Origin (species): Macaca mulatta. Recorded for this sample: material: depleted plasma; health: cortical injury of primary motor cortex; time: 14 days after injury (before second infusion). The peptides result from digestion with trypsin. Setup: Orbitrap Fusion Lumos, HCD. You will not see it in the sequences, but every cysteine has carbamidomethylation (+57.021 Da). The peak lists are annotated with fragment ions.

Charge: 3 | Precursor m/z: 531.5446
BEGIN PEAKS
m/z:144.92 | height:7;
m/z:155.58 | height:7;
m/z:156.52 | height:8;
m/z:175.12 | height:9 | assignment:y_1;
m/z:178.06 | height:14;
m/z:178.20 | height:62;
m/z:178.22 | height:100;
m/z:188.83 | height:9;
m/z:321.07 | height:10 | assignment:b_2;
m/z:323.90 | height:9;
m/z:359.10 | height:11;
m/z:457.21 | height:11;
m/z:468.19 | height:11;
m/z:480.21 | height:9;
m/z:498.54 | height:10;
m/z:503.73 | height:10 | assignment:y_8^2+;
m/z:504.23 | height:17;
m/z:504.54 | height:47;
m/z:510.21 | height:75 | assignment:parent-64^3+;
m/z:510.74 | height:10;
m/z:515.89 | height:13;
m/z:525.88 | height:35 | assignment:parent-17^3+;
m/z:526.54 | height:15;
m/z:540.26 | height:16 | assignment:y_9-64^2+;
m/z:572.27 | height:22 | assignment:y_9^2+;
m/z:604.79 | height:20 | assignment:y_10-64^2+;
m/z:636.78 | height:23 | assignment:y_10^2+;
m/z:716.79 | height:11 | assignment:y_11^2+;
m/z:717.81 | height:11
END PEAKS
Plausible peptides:
1. CCEHGM[Oxidation]RENPMR	about even
2. CCEHGMRENPM[Oxidation]R	about even
These differ only in where the modification sits.
Measured neutral mass: 1591.612 Da